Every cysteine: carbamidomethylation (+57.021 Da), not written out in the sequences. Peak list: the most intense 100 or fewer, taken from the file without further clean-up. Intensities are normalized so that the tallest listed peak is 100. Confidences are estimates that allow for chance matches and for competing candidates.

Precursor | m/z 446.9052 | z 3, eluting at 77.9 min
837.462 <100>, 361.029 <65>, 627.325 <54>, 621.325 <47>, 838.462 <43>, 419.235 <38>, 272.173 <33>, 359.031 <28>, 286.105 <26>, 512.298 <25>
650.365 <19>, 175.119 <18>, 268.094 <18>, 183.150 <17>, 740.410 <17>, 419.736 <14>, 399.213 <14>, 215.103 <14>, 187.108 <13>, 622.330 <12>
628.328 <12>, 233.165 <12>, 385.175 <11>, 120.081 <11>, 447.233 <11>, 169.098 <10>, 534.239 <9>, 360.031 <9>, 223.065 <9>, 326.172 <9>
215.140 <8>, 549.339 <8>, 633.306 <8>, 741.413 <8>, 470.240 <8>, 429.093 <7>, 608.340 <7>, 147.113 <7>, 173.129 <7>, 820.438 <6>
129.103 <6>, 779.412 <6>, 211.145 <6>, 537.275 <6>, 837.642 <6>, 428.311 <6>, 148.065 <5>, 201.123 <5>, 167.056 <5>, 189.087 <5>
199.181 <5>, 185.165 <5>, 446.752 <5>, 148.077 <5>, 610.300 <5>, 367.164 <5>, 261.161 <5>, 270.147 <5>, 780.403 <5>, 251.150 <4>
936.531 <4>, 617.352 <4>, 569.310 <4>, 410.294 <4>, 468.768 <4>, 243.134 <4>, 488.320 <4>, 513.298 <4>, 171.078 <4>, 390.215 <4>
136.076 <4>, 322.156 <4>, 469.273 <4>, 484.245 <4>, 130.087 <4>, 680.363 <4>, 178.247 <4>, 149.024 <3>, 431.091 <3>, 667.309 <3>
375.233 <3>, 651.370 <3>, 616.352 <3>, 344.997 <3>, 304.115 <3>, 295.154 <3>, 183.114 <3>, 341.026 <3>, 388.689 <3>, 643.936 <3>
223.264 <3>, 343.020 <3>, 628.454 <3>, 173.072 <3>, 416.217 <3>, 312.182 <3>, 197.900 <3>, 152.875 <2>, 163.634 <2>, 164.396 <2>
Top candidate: VDSTVPIDISHR
Probability correct: 0.99
Modifications: none; Formula: C57H95N17O20; Error: -0.1 ppm; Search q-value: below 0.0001; Protein: Probable 2-oxoadipate dehydrogenase complex component E1 homolog (ogdh-2, Q23629); Species: Caenorhabditis elegans; Order not fixed by the main ion series: V1-D2, S3-T4
Ions assigned: 175.119 y1+, 187.108 a2+, 215.103 b2+, 286.105 int(DST-H2O), 295.154 y2-NH3+, 304.115 int(DST), 312.182 y2+, 326.172 int(PID), 385.175 b4-H2O+, 399.213 y3+, 419.235 y7++, 419.736 y7++ M+1, 468.768 y8++, 469.273 y8++ M+1, 484.245 b5-H2O+, 512.298 y4+, 513.298 y4+ M+1, 610.300 y5-NH3+, 627.325 y5+, 628.328 y5+ M+1, 740.410 y6+, 741.413 y6+ M+1, 820.438 y7-NH3+, 837.462 y7+, 838.462 y7+ M+1, 936.531 y8+

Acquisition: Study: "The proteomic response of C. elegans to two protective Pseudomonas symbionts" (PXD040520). This one is from Caenorhabditis elegans. The sample: material: whole body; genotype: wild type; treatment: Pseudomonas lurida MYb11; time: 12 h post L4 (young adult); medium: peptone-free medium plates. Protease used: trypsin. Instrument: Orbitrap Fusion Lumos; fragmentation: HCD.